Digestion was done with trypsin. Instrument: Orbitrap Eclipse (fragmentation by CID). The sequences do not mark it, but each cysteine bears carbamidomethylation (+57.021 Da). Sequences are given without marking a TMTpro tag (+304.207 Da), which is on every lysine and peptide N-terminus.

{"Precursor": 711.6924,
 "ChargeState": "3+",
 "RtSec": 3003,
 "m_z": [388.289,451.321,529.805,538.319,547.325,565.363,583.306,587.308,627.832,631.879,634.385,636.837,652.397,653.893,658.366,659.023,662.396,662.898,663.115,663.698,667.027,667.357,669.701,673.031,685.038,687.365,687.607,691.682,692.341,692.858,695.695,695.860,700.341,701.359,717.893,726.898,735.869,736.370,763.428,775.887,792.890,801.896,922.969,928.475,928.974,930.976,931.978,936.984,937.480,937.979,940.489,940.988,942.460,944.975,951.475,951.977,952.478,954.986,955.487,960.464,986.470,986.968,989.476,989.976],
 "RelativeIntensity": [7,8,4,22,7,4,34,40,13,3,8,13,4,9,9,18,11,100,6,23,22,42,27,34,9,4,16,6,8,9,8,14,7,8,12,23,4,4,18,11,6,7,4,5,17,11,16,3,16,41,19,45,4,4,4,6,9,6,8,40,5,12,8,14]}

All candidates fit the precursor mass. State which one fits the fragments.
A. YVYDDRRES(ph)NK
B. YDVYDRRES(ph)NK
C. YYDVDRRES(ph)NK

Answer: B
Count the b and y ions that match: 6 for A, 8 for B and 6 for C.

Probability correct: 99%
Ions assigned: y(1) (451.321), y(6)-H3PO4++ (538.319), y(2) (565.363), b(2) (583.306), y(6)++ (587.308), b(7)-H2O++ (627.832), y(3)-H3PO4 (634.385), b(7)++ (636.837), b(8)++ (701.359), y(9)-H3PO4++ (726.898), b(9)-H3PO4++ (735.869), b(9)-H3PO4++ 13C (736.370), y(4)-H3PO4 (763.428), y(9)++ (775.887), b(10)-H3PO4++ (792.890), b(5)-H2O (942.460), b(5) (960.464)